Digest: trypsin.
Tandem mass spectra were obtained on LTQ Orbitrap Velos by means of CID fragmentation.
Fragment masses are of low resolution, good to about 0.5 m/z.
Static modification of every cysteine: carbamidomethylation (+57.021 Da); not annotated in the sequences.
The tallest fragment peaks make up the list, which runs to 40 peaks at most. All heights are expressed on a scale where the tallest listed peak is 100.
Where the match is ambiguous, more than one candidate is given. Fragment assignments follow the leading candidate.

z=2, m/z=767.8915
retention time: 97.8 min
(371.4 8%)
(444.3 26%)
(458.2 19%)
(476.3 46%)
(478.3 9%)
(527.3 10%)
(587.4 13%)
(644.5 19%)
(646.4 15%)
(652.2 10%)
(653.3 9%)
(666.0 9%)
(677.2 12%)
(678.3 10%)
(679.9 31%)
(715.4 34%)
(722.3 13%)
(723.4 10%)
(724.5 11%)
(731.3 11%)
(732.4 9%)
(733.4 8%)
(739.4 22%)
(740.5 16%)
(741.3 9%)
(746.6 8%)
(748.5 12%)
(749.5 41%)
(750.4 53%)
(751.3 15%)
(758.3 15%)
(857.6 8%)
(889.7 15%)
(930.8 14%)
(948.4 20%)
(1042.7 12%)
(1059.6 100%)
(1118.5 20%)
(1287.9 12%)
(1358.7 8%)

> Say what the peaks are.
476.3: y5+ | 646.4: y7+ +GL | 948.4: y10+ +GNM | 1118.5: y12+ +GL | 587.4: b6+ | 644.5: b7+ +G | 1059.6: b11+ | 1358.7: b14+ +PMA | 1042.7: b11-NH3+

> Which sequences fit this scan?
VGFIGLGNMGLPMAAS (prob. 99%)